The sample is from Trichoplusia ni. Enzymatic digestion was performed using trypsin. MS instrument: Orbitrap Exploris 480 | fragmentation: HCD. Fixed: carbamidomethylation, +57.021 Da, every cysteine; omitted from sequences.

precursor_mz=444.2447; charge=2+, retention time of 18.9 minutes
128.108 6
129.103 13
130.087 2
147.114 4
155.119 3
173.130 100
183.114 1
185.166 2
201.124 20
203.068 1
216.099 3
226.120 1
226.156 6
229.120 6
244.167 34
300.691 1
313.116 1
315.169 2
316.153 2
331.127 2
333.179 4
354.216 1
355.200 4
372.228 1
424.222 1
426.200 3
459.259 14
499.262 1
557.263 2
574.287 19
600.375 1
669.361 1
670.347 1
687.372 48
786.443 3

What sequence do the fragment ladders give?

Precursor m/z = 444.2447, charge = 2+, neutral mass = 886.475 Da.

From the C-terminus, the y series, with water plus one proton (19.018) as its origin:
y1 147.114: +128.096 = K
y2 244.167: +97.053 = P
y3 372.228: +128.061 = Q
y4 459.259: +87.031 = S
y5 574.287: +115.028 = D
y6 687.372: +113.085 = L/I
y7 786.443: +99.071 = V
Last y ion to whole peptide (MH+): 101.04 = T

Sequence matched: TVIDSQPK (theoretical mass 886.476 Da). Note that the steps do not separate L from I.

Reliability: confident
Ion assignments: 173.130 -> a2, 687.372 -> y6, 244.167 -> y2, 201.124 -> b2, 574.287 -> y5, 459.259 -> y4, 129.103 -> y1-H2O, 226.156 -> y2-H2O, 229.120 -> int(ID), 355.200 -> y3-NH3, 147.114 -> y1, 216.099 -> int(SQ), 786.443 -> y7, 130.087 -> y1-NH3, 316.153 -> int(IDS), 331.127 -> int(DSQ), 557.263 -> y5-NH3, 183.114 -> b2-H2O, 354.216 -> y3-H2O, 313.116 -> int(DSQ-H2O), 372.228 -> y3, 669.361 -> y6-H2O, 203.068 -> int(DS), 226.120 -> int(QP), 670.347 -> y6-NH3